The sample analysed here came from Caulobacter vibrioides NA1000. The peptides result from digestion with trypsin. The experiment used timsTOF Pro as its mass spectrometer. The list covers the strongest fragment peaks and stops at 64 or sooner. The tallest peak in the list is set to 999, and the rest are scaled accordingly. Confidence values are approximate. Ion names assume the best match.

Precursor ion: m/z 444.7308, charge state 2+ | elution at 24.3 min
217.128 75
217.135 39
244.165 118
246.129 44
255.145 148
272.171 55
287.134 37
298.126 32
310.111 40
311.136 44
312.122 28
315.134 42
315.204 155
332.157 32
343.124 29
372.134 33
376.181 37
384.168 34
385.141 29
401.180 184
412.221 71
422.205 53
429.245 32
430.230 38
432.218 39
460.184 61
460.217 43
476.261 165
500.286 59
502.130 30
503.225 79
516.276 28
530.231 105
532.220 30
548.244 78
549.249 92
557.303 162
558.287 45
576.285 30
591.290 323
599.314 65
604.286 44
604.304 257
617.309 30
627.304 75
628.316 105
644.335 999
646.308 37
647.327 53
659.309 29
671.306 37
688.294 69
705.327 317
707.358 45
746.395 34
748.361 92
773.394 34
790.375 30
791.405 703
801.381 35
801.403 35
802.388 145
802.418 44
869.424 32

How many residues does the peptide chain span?
Residues: 9.

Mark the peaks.
- 244.17: y2 +PK
- 315.20: y3 +A
- 429.25: y4 +N
- 500.29: y5 +A
- 557.30: y6 +G
- 644.34: y7 +S
- 791.41: y8 +F
- 332.16: b3 +PFS
- 460.22: b5 +GA
- 412.22: y4-17
- 627.30: y7-17
- 773.39: y8-18
- 217.14: a2

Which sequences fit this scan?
{"PFSGANAPK": "99%"}